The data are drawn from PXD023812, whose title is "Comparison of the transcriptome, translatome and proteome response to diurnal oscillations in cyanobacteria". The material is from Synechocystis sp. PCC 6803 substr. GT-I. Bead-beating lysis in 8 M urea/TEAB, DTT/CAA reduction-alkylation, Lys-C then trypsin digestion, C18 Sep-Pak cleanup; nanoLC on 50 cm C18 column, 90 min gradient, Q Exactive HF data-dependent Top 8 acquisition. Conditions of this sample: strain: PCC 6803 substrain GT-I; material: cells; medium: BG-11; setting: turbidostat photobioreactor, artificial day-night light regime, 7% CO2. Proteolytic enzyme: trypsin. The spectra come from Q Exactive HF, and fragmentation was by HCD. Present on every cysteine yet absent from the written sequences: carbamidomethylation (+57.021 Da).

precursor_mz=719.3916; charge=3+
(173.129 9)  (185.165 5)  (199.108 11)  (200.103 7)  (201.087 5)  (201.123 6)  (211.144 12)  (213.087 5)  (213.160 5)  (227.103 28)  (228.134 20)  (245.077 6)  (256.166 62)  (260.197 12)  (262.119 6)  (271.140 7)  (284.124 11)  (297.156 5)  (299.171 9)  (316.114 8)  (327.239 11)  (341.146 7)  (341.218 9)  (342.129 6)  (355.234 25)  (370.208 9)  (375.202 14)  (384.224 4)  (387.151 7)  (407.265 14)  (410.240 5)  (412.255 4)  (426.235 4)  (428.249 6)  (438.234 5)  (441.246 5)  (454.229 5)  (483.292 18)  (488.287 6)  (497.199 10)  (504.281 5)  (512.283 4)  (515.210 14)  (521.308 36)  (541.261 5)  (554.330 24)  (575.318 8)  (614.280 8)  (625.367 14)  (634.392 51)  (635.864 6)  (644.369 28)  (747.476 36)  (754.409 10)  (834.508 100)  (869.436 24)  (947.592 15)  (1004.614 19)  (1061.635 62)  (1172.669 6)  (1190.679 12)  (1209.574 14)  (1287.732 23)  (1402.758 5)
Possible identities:
1. AAIVQAAEDPEGGLSLINFIK - 99%
Error: +0.2 ppm
Source protein: Slr1506 protein (slr1506, P73946)
Location: 175-195
Stretches of unproven order: A1-I3, I20-K21
Peak assignments: internal-LS-CO (173.129), internal-IV-CO (185.165), internal-PE-CO (199.108), internal-QA (200.103), internal-AE (201.087), internal-LS (201.123), internal-DP (213.087), internal-IV (213.160), internal-PE (227.103), internal-VQ (228.134), internal-ED (245.077), b3+ (256.166), y2+ (260.197), internal-NF (262.119), internal-QAA (271.140), internal-PEG (284.124), internal-VQA (299.171), internal-AED (316.114), a4+ (327.239), internal-PEGG (341.146), internal-IVQ (341.218), internal-EDP (342.129), b4+ (355.234), internal-VQAA (370.208), internal-INF (375.202), internal-AAED (387.151), y3+ (407.265), internal-AIVQ (412.255), internal-SLIN (428.249), internal-PEGGL (454.229), b5+ (483.292), internal-LINF (488.287), y4-NH3+ (504.281), y4+ (521.308), internal-PEGGLS (541.261), b6+ (554.330), b7+ (625.367), y5+ (634.392), y12++ (644.369), y6+ (747.476), b8+ (754.409), y7+ (834.508), b9+ (869.436), y8+ (947.592), y9+ (1004.614), y10+ (1061.635), y11-H2O+ (1172.669), y11+ (1190.679), b13+ (1209.574), y12+ (1287.732), y13+ (1402.758)